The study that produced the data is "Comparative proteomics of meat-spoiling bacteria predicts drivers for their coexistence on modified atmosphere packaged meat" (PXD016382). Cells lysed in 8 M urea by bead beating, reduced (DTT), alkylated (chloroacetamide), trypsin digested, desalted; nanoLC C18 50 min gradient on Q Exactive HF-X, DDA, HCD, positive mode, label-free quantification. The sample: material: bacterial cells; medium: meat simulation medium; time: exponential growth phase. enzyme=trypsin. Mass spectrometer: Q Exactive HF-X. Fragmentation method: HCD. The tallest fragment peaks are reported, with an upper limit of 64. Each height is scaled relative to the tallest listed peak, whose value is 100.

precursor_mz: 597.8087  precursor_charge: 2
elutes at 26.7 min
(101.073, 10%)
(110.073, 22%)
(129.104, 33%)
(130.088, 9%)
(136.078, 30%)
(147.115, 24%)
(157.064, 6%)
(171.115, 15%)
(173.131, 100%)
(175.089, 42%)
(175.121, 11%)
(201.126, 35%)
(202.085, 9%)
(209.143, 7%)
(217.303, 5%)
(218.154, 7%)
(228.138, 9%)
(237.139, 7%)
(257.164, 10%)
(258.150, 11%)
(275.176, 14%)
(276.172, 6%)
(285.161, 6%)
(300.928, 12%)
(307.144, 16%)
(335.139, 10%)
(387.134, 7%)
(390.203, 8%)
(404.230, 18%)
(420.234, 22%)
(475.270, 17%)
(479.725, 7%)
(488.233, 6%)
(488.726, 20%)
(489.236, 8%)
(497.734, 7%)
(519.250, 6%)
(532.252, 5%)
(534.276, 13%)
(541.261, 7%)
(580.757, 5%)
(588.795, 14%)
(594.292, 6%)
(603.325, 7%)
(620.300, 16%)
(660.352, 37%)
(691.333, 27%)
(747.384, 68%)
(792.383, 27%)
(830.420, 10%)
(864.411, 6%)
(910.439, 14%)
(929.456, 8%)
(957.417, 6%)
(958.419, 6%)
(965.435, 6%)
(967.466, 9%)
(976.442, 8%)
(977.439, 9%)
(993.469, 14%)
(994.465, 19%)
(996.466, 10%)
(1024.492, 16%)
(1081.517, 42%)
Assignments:
m/z 175.12: y1+
m/z 276.17: y2+
m/z 404.23: y4+
m/z 475.27: y5+
m/z 603.33: y6+
m/z 660.35: y7+
m/z 747.38: y8+
m/z 967.47: y10+
m/z 1024.49: y11+
m/z 1081.52: y12+
m/z 541.26: y12++
m/z 171.12: b2+
m/z 228.14: b3+
m/z 285.16: b4+
m/z 532.25: y12-H2O++
m/z 257.16: a4+
m/z 588.80: p-H2O++
m/z 335.14: internal GGGY
m/z 101.07: imm. Q
m/z 136.08: imm. Y
Peptide: IGGGYSGQAGATR (confidence 90%)
Mods: none | Formula: C49H79N17O18 | Precursor error: +20.0 ppm | Matched intensity: 34% | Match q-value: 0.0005 | Protein: Small ribosomal subunit protein uS9 (rpsI, A0AB35FZT5) | Residues: 69-81 | Organism: Leuconostoc gelidum | Specificity: one end was not made by the enzyme | Residues whose order the peaks leave open: G10-A11